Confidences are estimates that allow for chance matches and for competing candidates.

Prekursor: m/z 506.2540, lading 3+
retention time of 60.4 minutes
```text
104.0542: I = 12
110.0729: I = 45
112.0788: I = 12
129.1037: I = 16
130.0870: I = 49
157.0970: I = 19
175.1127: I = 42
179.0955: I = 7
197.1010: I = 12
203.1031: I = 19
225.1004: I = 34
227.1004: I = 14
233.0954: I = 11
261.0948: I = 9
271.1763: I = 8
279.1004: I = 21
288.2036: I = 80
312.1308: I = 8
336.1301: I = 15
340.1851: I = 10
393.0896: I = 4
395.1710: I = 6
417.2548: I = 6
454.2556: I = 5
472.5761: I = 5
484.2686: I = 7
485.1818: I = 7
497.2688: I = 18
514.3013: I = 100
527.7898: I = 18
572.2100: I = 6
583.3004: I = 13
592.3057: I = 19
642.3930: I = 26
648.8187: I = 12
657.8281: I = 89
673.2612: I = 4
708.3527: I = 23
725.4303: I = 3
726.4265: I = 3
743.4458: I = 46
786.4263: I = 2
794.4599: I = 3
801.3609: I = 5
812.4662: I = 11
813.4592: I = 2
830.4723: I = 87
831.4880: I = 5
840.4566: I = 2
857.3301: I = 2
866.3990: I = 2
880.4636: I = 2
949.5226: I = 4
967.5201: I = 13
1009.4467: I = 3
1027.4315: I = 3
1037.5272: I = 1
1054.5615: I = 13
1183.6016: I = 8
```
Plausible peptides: {"TTMESHSTKPELR": "confident, 99%"}
Mods: none; Chemical formula: C62H105N19O23S; Mass error: +3.3 ppm; Intensity explained: 74%; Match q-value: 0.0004; Observed mass: 1515.740 Da; Order taken from the database: P10-E11, L12-R13
Labelled peaks: 514.3013 y4, 657.8281 y11(2+), 830.4723 y7, 288.2036 y2, 743.4458 y6, 110.0729 imm H, 225.1004 SH internal, 642.3930 y5, 708.3527 y12(2+), 592.3057 y10(2+), 203.1031 b2, 497.2688 y4-NH3, 527.7898 y9(2+), 227.1004 PE internal, 1054.5615 y9, 583.3004 y10-H2O(2+), 967.5201 y8, 648.8187 y11-H2O(2+), 104.0542 imm M, 233.0954 TM internal, 812.4662 y7-H2O, 340.1851 PEL internal, 271.1763 y2-NH3, 1183.6016 y10, 312.1308 SHS internal, 484.2686 y8(2+), 485.1818 MESH internal, 949.5226 y8-H2O, 725.4303 y6-H2O, 726.4265 y6-NH3, 813.4592 y7-NH3, 1037.5272 y9-NH3

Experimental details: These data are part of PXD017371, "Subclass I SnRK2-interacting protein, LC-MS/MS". Organism(s): Arabidopsis thaliana. Co-IP with anti-GFP MicroBeads, in-gel Trypsin/Lys-C digestion, GL-Tip SDB/GC desalting; nanoLC (C18 monolithic column) with TripleTOF 5600, top 20 data-dependent MS/MS. Sample conditions: material: seedlings, GFP immunoprecipitate; extract: anti-GFP co-immunoprecipitation. The peptides result from digestion with trypsin. Acquired on TripleTOF 5600.